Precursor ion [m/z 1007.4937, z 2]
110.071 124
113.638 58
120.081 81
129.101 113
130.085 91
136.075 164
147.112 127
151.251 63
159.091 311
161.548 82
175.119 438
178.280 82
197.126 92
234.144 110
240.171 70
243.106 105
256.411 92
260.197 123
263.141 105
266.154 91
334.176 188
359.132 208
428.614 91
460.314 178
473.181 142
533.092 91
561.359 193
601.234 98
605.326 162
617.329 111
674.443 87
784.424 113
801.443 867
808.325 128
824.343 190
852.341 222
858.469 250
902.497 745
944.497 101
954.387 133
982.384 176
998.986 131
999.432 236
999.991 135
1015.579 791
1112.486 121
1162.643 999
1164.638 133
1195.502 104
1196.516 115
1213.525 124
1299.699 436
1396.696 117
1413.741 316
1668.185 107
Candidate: DGWNQNHFITPVSTLER
Match probability: 99%
Chemical formula: C89H132N26O28
Theoretical neutral mass: 2012.9704 Da
Mass error: +1.2 ppm
Explained intensity: 67%
Organism: Mus musculus
Precursor neutral mass: 2012.973 Da
Assignments: 110.071 -> imm(H), 120.081 -> imm(F), 159.091 -> imm(W), 175.119 -> y1, 197.126 -> PV internal, 243.106 -> NQ internal, 359.132 -> b3, 473.181 -> b4, 601.234 -> b5, 605.326 -> y5, 784.424 -> y7-NH3, 801.443 -> y7, 824.343 -> a7, 852.341 -> b7, 902.497 -> y8, 982.384 -> b8-NH3, 998.986 -> parent-NH3^2+, 1015.579 -> y9, 1112.486 -> b9, 1162.643 -> y10, 1196.516 -> b10-NH3, 1213.525 -> b10, 1299.699 -> y11, 1396.696 -> y12-NH3, 1413.741 -> y12

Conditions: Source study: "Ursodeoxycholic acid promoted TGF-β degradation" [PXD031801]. Source organism: Mus musculus. The proteins had been digested by trypsin. Mass spectrometer Orbitrap Fusion Lumos, fragmentation HCD.